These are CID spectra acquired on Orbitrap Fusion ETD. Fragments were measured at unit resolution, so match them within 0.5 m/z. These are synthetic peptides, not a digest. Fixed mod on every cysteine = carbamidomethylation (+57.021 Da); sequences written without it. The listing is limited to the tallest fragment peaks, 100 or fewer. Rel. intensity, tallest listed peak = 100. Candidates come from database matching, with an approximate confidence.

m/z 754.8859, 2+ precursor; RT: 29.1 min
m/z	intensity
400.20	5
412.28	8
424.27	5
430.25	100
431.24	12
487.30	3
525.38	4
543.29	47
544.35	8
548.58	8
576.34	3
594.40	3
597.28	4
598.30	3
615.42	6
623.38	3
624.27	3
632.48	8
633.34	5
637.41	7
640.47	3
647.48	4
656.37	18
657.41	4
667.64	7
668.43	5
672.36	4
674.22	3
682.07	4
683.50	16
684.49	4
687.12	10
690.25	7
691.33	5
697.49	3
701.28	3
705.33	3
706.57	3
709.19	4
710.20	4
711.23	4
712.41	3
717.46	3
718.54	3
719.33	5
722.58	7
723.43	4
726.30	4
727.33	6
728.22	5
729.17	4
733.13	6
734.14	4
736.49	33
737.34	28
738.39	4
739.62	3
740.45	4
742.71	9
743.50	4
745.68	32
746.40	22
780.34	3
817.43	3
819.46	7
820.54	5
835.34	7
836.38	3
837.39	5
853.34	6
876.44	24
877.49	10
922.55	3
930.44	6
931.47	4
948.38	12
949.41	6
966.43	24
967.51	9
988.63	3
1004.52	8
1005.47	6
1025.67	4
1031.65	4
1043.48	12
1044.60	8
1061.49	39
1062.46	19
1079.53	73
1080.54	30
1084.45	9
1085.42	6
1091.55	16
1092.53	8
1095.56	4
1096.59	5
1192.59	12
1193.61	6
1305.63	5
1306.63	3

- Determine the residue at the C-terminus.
  Lysine (K)

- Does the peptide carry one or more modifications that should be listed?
  None to report.

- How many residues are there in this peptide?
  Residue count: 15.

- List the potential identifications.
  SSAATSQGYILPEGK (firm)

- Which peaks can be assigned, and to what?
  400.20 (b5-H2O+), 412.28 (y4-H2O+), 430.25 (y4+), 431.24 (y4+ 13C), 543.29 (y5+), 544.35 (y5+ 13C), 656.37 (y6+), 657.41 (y6+ 13C), 672.36 (b8-H2O+), 690.25 (b8+), 745.68 (precursor-H2O++), 819.46 (y7+), 820.54 (y7+ 13C), 835.34 (b9-H2O+), 853.34 (b9+), 876.44 (y8+), 877.49 (y8+ 13C), 948.38 (b10-H2O+), 966.43 (b10+), 967.51 (b10+ 13C), 1004.52 (y9+), 1005.47 (y9+ 13C), 1061.49 (b11-H2O+), 1079.53 (b11+), 1080.54 (b11+ 13C), 1091.55 (y10+), 1092.53 (y10+ 13C), 1192.59 (y11+), 1193.61 (y11+ 13C), 1305.63 (b13+), 1306.63 (b13+ 13C)

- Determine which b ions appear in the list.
  b8, b9, b10, b11 and b13.

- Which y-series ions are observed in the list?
  y4, y5, y6, y7, y8, y9, y10 and y11.

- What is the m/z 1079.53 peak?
  m/z 1079.53 is identified as b11+, representing the first 11 residues (SSAATSQGYIL), charge 1+.

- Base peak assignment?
  m/z 430.25 is y4+: the last 4 residues (PEGK), charge 1+.